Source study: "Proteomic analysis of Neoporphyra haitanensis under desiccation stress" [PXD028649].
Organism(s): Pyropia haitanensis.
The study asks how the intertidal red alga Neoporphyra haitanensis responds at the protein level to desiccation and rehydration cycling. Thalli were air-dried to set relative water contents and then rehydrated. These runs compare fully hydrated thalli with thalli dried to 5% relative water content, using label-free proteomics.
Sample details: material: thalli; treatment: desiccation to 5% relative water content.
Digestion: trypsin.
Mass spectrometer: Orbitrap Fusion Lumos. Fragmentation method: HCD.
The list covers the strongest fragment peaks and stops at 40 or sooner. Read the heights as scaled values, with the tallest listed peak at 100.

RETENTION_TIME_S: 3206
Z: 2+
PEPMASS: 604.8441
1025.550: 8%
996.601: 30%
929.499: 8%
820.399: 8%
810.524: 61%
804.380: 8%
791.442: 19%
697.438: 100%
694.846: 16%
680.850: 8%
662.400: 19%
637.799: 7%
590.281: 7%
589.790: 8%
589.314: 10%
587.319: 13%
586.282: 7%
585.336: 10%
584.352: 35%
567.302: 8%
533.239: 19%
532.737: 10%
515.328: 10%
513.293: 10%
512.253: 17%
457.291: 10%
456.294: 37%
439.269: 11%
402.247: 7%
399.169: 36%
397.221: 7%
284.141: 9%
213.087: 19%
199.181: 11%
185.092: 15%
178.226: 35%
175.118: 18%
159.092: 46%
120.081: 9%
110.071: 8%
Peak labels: y_1 = 175.118, y_4 = 456.294, y_5 = 584.352, y_6 = 697.438, y_7 = 810.524, y_8 = 996.601, b_2 = 213.087, b_3 = 399.169, b_4 = 512.253, y_4-NH3 = 439.269, a_2 = 185.092, int. PW = 284.141, int. PWL = 397.221, imm W = 159.092
What it could be: {"DPWLLQPLAR": "99%"}
Formula: C57H89N15O14
Calculated monoisotopic mass: 1207.6713 Da
Mass error: +1.9 ppm
Cleavages seen: 6 of 9
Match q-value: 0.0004
Protein match: Uncharacterized protein (I4F81_001971, A0ACC3BN95)
Measured neutral mass: 1207.674 Da
Residues the ladder does not order: D1-P2, P7-A9